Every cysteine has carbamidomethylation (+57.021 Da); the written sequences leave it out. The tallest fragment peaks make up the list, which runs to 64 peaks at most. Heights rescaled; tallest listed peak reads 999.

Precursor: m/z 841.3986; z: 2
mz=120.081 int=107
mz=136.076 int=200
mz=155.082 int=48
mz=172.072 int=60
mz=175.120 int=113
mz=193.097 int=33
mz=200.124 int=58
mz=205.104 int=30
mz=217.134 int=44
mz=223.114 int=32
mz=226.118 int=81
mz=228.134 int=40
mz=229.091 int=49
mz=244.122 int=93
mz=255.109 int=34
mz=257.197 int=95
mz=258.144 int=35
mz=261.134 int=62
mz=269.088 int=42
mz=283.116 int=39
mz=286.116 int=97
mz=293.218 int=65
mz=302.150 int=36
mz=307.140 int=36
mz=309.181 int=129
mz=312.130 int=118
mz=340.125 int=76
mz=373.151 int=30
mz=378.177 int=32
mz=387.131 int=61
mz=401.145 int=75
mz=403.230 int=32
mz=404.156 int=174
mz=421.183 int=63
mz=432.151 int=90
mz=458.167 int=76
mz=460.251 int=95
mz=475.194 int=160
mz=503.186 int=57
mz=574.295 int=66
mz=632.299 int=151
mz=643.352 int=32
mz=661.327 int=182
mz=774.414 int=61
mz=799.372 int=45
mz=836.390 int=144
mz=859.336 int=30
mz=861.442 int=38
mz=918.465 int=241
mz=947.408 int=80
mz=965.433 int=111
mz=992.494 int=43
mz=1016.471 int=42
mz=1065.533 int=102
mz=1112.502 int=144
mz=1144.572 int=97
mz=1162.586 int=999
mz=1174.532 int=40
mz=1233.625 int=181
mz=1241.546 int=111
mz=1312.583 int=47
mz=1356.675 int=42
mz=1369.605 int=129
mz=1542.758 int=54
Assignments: y4 at 403.230, y5 +G at 460.251, y6 +N at 574.295, y7 +S at 661.327, y8 +L at 774.414, y9 +S at 861.442, y10 +G at 918.465, y11 +F at 1065.533, y12 +P at 1162.586, y13 +A at 1233.625, b2 +NG at 172.072, b3 +G at 229.091, b4 +G at 286.116, y2-NH3 at 258.144, y12-H2O at 1144.572, b4-NH3 at 269.088, b5-NH3 at 432.151, b6-NH3 at 503.186, internal-PFG at 302.150, imm. F at 120.081, imm. Y at 136.076
Top hit: NGGGYAPFGSLSNGGAQK
Estimated probability: 0.99
Molecular formula: C72H108N22O25 | Theoretical neutral mass: 1680.7856 Da | Backbone bonds with an ion: 13 of 17 | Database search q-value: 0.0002 | Precursor neutral mass: 1680.783 Da | Residues the ladder does not order: N1-G2, G15-K18

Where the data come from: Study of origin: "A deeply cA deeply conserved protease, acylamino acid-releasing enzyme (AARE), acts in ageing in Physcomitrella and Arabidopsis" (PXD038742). Sample conditions: organism: Physcomitrella patens. The sample was digested using trypsin. Measurements were performed with Q Exactive as the instrument.